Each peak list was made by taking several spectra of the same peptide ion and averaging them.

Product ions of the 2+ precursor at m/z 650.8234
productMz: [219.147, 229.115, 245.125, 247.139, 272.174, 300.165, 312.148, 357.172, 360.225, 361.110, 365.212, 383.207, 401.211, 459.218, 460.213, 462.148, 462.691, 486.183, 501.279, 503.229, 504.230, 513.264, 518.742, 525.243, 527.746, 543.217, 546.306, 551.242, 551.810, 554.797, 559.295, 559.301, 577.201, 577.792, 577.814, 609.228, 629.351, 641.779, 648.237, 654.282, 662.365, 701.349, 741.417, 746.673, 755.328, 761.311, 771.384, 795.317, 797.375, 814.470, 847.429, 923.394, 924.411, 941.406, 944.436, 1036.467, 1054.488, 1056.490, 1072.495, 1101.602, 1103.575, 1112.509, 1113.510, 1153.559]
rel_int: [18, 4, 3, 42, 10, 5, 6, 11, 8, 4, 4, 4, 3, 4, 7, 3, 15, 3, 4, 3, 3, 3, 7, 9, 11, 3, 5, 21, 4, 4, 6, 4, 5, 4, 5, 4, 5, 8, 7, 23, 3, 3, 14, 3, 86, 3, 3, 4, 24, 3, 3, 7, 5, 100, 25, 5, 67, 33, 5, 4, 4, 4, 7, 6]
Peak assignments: 365.212 is y3 +AFK | 525.243 is y4 +C(cam) | 654.282 is y5 +E | 755.328 is y6 +T | 941.406 is y7 +W | 1054.488 is y8 +I | 527.746 is y8^2 | 1153.559 is y9 +V | 247.139 is b2 +FV | 360.225 is b3 +I | 546.306 is b4 +W | 923.394 is y7-H2O | 462.691 is y7-NH3^2 | 1036.467 is y8-H2O | 518.742 is y8-H2O^2 | 219.147 is a2 | 272.174 is IW-CO internal | 300.165 is IW internal | 361.110 is EC(cam)A internal | 383.207 is IWT-H2O internal | 401.211 is IWT internal | 577.201 is WTEC(cam) internal | 924.411 is y7-H2O+i
Match: FVIWTEC(cam)AFK
Confidence: 99%
Modifications: carbamidomethylation on C7
Elemental formula: C63H89N13O15S
Monoisotopic mass: 1299.6322 Da
Explained intensity: 62%

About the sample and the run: The biological material was derived from Zea mays. Spectra were acquired by CID fragmentation.